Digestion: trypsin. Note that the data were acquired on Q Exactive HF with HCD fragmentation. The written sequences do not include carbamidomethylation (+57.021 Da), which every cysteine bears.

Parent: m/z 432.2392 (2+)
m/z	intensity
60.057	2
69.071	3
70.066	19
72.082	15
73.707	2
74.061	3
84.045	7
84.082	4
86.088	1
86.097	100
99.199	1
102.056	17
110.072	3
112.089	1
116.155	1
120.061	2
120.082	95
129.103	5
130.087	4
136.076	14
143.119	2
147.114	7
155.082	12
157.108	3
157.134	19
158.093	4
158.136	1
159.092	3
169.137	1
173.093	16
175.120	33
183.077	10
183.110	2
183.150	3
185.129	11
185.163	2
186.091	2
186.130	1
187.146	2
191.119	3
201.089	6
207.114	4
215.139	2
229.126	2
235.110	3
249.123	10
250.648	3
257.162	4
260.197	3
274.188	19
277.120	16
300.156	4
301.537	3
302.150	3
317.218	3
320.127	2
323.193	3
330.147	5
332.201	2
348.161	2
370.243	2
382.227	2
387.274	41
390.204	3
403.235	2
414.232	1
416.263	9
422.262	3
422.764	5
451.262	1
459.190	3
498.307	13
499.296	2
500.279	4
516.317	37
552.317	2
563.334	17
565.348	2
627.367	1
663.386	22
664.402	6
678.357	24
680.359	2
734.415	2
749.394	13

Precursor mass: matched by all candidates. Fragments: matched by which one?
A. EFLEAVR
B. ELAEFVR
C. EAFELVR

Choice C, EAFELVR. The counts of b and y ions that match are 5 for A, 3 for B and 9 for C.

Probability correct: 99%
Fragment assignments: y(1) = 175.120 | y(2) = 274.188 | y(3) = 387.274 | y(4) = 516.317 | y(5) = 663.386 | y(5)²⁺ = 332.201 | y(6) = 734.415 | b(2) = 201.089 | b(3) = 348.161 | y(1)-H2O = 157.108 | y(1)-NH3 = 158.093 | y(2)-NH3 = 257.162 | y(3)-NH3 = 370.243 | y(4)-H2O = 498.307 | y(4)-NH3 = 499.296 | y(5)-H2O²⁺ = 323.193 | b(2)-H2O = 183.077 | b(3)-H2O = 330.147 | b(4)-H2O = 459.190 | a(1) = 102.056 | a(2) = 173.093 | internal FE-CO = 249.123 | internal FE = 277.120 | internal FEL = 390.204 | imm V = 72.082 | imm E-H2O = 84.045 | imm L/I = 86.097 | imm R-NH3 = 112.089 | imm F = 120.082